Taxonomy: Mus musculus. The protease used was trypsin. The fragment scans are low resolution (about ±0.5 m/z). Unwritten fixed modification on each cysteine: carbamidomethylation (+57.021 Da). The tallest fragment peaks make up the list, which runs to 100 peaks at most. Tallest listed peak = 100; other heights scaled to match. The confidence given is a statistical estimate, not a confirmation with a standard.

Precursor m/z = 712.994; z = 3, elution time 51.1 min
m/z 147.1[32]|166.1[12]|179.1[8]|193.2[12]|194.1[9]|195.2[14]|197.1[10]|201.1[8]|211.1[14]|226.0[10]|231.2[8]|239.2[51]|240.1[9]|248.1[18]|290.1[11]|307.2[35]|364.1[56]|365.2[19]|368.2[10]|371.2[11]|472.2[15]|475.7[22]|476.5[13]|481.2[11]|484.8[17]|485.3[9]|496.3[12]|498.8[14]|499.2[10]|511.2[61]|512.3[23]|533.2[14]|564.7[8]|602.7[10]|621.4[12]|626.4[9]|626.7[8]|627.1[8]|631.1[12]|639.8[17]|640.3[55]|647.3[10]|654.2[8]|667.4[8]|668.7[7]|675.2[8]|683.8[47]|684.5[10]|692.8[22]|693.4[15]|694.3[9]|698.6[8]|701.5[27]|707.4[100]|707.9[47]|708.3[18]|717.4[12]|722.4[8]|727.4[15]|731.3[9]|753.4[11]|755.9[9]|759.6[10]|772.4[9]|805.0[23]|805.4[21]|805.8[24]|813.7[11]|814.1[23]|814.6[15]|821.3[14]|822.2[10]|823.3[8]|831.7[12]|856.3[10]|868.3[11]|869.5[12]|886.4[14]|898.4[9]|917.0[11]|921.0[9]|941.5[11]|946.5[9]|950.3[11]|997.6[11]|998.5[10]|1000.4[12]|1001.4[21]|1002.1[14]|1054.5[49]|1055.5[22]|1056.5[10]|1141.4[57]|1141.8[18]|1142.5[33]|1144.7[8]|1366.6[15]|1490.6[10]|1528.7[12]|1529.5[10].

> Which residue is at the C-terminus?
Lysine, K.

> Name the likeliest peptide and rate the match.
HTEKIYSHSGEDIEFGCK
Probability: 0.99
Runners-up: none found

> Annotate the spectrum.
y1 = 147.1 | y2 = 307.2 | y3 = 364.1 | y4 = 511.2 | y5 = 640.3 | y6 = 753.4 | y7 = 868.3 | y9 = 1054.5 | y10 = 1141.4 | y11(2+) = 639.8 | y13 = 1528.7 | y14(2+) = 821.3 | y16(2+) = 950.3 | y17(2+) = 1000.4 | y17(3+) = 667.4 | b2 = 239.2 | b3 = 368.2 | b4 = 496.3 | b6 = 772.4 | b8(2+) = 498.8 | b12(2+) = 692.8 | b14(2+) = 814.1 | y2-17 = 290.1 | b9-18(2+) = 533.2 | b11-18(2+) = 626.4 | b12-18 = 1366.6 | b14-18(2+) = 805.0 | a2 = 211.1 | y12(2+) or b12-18(2+) = 683.8 | parent-18(3+) = 707.4 | y3 iso1 = 365.2 | y4 iso1 = 512.3 | y9 iso1 = 1055.5 | y13 iso1 = 1529.5